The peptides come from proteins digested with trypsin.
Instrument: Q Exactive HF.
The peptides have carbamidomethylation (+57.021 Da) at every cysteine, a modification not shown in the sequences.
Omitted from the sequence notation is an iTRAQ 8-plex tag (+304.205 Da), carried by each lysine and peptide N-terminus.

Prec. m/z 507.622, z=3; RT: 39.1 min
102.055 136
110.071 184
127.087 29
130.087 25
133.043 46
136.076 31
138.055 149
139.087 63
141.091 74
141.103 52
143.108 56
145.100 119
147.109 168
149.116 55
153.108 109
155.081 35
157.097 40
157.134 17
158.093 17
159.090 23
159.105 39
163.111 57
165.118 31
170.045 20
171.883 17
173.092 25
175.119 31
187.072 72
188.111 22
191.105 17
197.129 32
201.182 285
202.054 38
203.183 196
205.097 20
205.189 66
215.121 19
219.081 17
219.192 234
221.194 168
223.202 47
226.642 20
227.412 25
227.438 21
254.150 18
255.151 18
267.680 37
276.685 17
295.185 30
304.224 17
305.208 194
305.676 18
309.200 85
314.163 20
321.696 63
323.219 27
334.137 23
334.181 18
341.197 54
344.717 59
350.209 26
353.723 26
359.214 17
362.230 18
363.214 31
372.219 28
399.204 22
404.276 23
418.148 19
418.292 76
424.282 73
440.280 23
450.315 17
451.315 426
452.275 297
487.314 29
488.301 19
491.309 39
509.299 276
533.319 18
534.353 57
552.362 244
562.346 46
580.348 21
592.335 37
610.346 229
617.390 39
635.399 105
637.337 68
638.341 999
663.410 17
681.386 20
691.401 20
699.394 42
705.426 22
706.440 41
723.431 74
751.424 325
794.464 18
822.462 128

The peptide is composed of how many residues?
A total of 8 residues.

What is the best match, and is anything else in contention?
{"FGELAM[Oxidation]TK": "almost certain, 99%"}

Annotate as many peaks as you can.
E immonium at 102.055, y2-H2O++ at 267.680, y2++ at 276.685, whole tag at 305.208, y3-H2O++ at 341.197, a1 at 424.282, y1 at 451.315, b1 at 452.275, b2 at 509.299, y2-H2O at 534.353, y2 at 552.362, a3 at 610.346, y3-CH4SO at 635.399, b3 at 638.341, y3-H2O at 681.386, y3 at 699.394, y4-CH4SO at 706.440, a4 at 723.431, b4 at 751.424, a5 at 794.464, b5 at 822.462

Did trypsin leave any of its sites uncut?
None present.

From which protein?
Trifunctional enzyme subunit alpha, mitochondrial (A0A8C2S4R9), residues 330 to 337; it is shared, with other genes numbering 3.

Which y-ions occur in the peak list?
y1, y2 and y3.